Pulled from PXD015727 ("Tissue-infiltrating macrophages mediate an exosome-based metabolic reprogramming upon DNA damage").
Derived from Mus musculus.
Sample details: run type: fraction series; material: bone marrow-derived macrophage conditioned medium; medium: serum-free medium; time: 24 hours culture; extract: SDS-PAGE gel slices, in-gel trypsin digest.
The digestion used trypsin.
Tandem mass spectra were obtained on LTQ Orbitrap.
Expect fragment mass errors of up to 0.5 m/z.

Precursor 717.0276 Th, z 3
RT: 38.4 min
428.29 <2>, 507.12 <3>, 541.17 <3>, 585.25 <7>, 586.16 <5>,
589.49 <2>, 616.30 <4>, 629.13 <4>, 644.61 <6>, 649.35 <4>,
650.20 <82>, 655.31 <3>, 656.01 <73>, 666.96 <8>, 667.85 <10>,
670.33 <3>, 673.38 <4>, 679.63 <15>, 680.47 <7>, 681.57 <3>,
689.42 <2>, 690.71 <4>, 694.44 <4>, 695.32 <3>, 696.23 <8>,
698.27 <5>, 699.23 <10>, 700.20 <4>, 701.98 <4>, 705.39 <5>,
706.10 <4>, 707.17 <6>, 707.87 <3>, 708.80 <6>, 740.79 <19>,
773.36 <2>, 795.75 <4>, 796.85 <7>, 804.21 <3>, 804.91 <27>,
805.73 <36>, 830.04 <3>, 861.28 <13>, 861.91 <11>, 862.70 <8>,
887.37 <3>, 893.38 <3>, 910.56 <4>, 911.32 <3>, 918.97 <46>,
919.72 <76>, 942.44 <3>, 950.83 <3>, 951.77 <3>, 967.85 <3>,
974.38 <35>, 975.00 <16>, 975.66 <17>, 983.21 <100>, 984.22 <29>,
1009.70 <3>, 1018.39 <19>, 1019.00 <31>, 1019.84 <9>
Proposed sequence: IAQDLEM(ox)YGVNYFSIKNK
Probability: 99%
Chemical formula: C97H149N23O30S; Theoretical neutral mass: 2148.0561 Da; Share of listed intensity explained: 38%; Protein's organism: Mus musculus; Residues the ladder does not order: M7-F13, S14-K18
Explained peaks: {"y5+": 589.49, "y12++": 740.79, "y13++": 804.91, "y14++": 861.28, "y15++": 918.97, "y16++": 983.21, "y16+++": 656.01, "y17++": 1018.39, "y17+++": 679.63, "b4+": 428.29, "b5+": 541.17, "b6+": 670.33}